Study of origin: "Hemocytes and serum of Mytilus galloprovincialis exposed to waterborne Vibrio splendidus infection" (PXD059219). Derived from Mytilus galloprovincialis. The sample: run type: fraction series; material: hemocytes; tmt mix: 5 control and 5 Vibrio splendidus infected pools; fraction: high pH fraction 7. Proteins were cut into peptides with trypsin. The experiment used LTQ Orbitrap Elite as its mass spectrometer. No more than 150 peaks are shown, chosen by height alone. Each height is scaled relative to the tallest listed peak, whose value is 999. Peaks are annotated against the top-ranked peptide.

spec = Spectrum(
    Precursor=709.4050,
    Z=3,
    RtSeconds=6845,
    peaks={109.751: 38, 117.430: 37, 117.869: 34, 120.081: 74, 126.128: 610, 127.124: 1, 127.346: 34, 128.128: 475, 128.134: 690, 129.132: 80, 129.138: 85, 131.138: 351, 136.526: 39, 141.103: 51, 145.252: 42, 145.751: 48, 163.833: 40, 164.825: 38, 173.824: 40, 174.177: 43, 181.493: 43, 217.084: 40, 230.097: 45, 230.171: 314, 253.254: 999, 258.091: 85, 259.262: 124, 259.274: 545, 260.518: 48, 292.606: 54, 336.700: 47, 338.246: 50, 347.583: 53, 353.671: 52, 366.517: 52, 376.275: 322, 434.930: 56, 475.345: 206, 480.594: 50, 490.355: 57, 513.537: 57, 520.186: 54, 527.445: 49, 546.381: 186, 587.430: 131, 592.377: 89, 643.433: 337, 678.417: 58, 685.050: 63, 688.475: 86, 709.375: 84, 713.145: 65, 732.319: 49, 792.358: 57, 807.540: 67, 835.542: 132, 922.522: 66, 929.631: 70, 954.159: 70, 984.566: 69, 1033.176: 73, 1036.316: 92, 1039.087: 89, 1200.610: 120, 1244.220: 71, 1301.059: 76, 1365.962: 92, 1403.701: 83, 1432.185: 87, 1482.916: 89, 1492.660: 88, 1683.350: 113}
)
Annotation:
  128.134 tag reporter
  126.128 tag reporter
  128.128 tag reporter
  131.138 tag reporter
  643.433 y(4)
  376.275 y(1)
  230.171 tag ion
  475.345 y(2)
  546.381 y(3)
  835.542 b(3)
  587.430 b(1)
  688.475 b(2)
  129.138 tag reporter
  129.132 tag reporter
  120.081 imm(F)
  520.186 internal-PC[Carbamidomethyl]FD
  127.124 tag reporter
Top candidate: [TMT6plex]-K[TMT6plex]TFPC[Carbamidomethyl]FDEPAVK[TMT6plex] - near certain, 99%
Monoisotopic mass: 2125.1850 Da
Share of listed intensity explained: 46%
Backbone bonds with an ion: 7 of 11
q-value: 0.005
From protein: Aminopeptidase (MGAL_10B092216A, A0A8B6HNS1)
Position in protein: 202-213